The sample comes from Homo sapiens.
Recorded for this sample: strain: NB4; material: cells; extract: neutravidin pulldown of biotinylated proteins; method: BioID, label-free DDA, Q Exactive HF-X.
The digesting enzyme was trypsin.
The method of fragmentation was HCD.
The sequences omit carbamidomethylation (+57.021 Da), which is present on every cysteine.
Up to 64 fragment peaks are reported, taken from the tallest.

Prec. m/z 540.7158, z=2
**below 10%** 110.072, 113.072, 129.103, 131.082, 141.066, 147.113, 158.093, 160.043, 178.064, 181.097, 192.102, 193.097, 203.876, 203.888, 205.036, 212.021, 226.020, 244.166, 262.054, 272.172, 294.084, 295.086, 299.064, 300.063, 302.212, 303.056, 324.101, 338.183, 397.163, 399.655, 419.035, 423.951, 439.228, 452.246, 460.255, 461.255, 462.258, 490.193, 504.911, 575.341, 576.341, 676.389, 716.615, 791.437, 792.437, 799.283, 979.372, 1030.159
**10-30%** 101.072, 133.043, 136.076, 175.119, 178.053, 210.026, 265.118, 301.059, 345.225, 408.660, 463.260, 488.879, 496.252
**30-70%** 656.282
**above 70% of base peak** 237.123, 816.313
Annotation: y1 +R = 175.119; y2 +Y = 338.183; y3 +T = 439.228; y4 +G = 496.252; y5 +C = 656.282; y6 +C = 816.313; y6++ = 408.660; y7 +Y = 979.372; y7++ = 490.193; b2 +TY = 265.118; y1-NH3 = 158.093; y6-NH3 = 799.283; y6-H2O++ = 399.655; a2 = 237.123; internal YC = 324.101; immonium C(cam) = 133.043; immonium Y = 136.076
Possible identities: {"TYCCGTYR": "99%"}
Mods: only the fixed ones | Elemental formula: C44H65N13O15S2 | Theoretical neutral mass: 1079.4165 Da | Mass error: +0.6 ppm | Explained intensity: 56% | Protein: Lysine-specific demethylase 9 (RSBN1, Q5VWQ0) | Location: 463-470 | Taxon: Homo sapiens | Order not fixed by the main ion series: none